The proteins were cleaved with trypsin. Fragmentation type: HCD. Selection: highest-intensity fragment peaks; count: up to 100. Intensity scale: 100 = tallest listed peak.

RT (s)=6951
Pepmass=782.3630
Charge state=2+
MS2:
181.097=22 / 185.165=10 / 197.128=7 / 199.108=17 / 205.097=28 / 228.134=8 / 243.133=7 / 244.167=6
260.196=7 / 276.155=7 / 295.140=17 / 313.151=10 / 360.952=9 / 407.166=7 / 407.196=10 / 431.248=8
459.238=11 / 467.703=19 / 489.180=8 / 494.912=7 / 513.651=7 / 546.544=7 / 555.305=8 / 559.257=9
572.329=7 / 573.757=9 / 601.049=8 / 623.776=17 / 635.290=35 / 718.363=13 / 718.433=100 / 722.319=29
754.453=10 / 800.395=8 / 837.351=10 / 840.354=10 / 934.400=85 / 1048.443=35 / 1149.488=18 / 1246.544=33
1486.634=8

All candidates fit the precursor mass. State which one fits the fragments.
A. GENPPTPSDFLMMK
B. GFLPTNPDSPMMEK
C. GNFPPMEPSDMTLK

Option B. Looking at matched b and y ions, we get 0 for A, 12 for B and 1 for C.

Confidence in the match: confident
Explained peaks: y2+ +EK 276.155, y3+ +M 407.196, y5+ +PM 635.290, y6+ +S 722.319, y7+ +D 837.351, y8+ +P 934.400, y8++ 467.703, y9+ +N 1048.443, y10+ +T 1149.488, y11+ +P 1246.544, y11++ 623.776, b2+ +GF 205.097, int(PT-H2O) 181.097, int(PT) 199.108, int(PTN-H2O) 295.140, int(PTN) 313.151, int(PMME) 489.180